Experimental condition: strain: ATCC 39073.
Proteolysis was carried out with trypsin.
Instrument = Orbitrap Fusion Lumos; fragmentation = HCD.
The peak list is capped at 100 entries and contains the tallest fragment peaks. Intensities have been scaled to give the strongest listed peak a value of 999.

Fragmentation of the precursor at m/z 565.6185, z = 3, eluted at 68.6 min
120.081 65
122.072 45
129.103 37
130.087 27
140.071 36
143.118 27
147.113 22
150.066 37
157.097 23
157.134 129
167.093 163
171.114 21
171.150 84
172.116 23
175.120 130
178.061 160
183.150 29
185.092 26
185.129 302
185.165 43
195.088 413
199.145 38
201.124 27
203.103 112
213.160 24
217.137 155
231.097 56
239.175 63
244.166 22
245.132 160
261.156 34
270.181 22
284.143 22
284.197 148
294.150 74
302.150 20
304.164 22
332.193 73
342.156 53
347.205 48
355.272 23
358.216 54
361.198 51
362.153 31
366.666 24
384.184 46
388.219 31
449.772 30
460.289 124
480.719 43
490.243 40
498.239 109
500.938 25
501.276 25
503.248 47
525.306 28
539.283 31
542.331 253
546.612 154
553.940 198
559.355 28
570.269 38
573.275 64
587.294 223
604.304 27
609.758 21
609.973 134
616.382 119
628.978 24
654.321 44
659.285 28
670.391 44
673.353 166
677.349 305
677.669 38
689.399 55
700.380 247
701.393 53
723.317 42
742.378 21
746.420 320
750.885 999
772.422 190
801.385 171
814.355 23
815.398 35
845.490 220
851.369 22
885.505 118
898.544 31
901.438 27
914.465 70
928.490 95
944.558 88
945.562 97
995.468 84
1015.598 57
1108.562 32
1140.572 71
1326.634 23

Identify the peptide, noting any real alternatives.
GHFGRPDLDLPWER
How sure: high, 99%
Competing matches: none

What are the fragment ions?
mz,ion
175.120,y1
304.164,y2
490.243,y3
587.294,y4
294.150,y4 2+
700.380,y5
815.398,y6
928.490,y7
1140.572,y9
677.349,y11 2+
750.885,y12 2+
546.612,y13 3+
195.088,b2
342.156,b3
384.184,b7 2+
995.468,b9
498.239,b9 2+
1108.562,b10
570.269,y4-NH3
742.378,y12-NH3 2+
167.093,a2
361.198,int FGR
120.081,imm(F)